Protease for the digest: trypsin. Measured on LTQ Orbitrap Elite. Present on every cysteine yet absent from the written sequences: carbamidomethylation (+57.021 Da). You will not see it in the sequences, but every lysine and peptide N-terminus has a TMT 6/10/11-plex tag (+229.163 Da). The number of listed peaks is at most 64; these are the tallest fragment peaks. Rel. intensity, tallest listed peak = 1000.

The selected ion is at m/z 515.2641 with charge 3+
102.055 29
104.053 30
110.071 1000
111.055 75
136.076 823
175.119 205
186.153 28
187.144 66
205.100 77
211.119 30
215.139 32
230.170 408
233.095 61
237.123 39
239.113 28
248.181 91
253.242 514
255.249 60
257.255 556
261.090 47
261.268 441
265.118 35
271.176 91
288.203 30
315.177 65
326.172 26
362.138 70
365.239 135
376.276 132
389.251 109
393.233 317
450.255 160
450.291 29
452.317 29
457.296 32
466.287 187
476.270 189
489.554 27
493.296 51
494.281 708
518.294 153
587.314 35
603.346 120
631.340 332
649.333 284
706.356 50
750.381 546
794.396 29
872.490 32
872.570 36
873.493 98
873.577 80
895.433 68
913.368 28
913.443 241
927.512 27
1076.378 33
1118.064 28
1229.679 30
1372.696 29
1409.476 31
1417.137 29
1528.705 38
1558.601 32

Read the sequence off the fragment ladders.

The precursor at m/z 515.2641, charge 3+, has a neutral mass of 1542.770 Da.

y ions: C-terminus first, starting mass water plus a proton (19.018):
y1 175.119: +156.101 = R
y2 288.203: +113.084 = L/I
y3 389.251: +101.048 = T
y4 518.294: +129.043 = E
y5 649.333: +131.039 = M
y6 750.381: +101.048 = T
y7 913.443: +163.062 = Y
How far from the last y ion to MH+? 630.33 = a gap, left open

The b ladder begins at 1.007 (a proton) and is read from the N-terminus:
b1 393.233: +392.226 = Y with the terminal +229.16
b2 494.281: +101.048 = T
b3 631.340: +137.059 = H
b4 794.396: +163.056 = Y

The matched peptide is YTHYTMETLR, calculated mass 1542.770 Da. Telling L from I takes more than these masses.

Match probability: 99%
Peaks accounted for:
- E immonium, 102.055
- M immonium, 104.053
- H immonium, 110.071
- Y immonium, 136.076
- y1, 175.119
- internal-TL-CO, 187.144
- internal-TM-CO, 205.100
- internal-TH-CO, 211.119
- internal-TL, 215.139
- tag ion, 230.170
- internal-TM, 233.095
- internal-YT-CO, 237.123
- internal-TH, 239.113
- internal-ME, 261.090
- internal-YT, 265.118
- y2-NH3, 271.176
- y2, 288.203
- internal-TME, 362.138
- a1, 365.239
- y3, 389.251
- b1, 393.233
- a2, 466.287
- b2-H2O, 476.270
- b2, 494.281
- y4, 518.294
- a3, 603.346
- b3, 631.340
- y5, 649.333
- y6, 750.381
- b4, 794.396
- y7-H2O, 895.433
- y7, 913.443